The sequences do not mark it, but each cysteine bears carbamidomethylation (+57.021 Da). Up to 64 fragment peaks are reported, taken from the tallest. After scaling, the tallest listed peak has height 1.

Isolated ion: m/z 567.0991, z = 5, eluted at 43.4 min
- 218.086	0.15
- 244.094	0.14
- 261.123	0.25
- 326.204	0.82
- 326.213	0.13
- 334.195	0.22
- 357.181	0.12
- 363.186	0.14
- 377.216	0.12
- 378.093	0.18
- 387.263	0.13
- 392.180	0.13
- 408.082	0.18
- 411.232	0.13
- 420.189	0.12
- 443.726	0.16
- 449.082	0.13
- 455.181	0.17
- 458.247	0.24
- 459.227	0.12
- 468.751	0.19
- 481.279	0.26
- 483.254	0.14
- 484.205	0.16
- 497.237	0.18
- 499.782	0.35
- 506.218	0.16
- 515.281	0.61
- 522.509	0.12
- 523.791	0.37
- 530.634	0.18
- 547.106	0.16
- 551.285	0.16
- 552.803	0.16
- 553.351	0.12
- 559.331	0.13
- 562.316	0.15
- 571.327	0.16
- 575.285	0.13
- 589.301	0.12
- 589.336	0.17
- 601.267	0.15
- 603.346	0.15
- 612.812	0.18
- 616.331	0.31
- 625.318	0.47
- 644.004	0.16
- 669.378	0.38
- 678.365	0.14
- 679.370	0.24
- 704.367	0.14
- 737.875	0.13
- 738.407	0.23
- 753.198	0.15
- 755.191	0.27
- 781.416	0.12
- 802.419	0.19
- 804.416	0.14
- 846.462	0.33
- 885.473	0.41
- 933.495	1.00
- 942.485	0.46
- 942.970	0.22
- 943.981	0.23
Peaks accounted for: {"357.181": "internal NEI", "458.247": "b9-H2O^2", "499.782": "y10^2", "515.281": "b10-NH3^2", "523.791": "b10^2", "612.812": "y12-NH3^2", "616.331": "b12^2", "625.318": "y7", "737.875": "b14-NH3^2", "738.407": "y8", "846.462": "b8", "885.473": "y9", "933.495": "b9"}
ID: HEGRPVLGSIGQPYVNEIFIGHAGGAR
Probability: 90%
Mass error: -1.3 ppm
Explained intensity: 34%
Bonds covered: 8 of 26
Source protein: Histidinol-phosphatase (CCNA_02335, A0A0H3CA67)
Protein positions: 122-148
Neutral mass: 2830.459 Da
Order taken from the database: H1-G8, G11-Q12, P13-E17, G21-R27

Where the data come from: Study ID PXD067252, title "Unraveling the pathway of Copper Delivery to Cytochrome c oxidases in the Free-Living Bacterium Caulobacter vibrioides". The analysed material came from Caulobacter vibrioides NA1000. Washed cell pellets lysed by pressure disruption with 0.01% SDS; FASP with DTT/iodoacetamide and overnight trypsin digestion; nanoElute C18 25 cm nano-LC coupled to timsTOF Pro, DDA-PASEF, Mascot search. The sample: strain: NA1000; material: whole cells. Proteins were proteolysed with trypsin. Spectra were acquired on timsTOF Pro.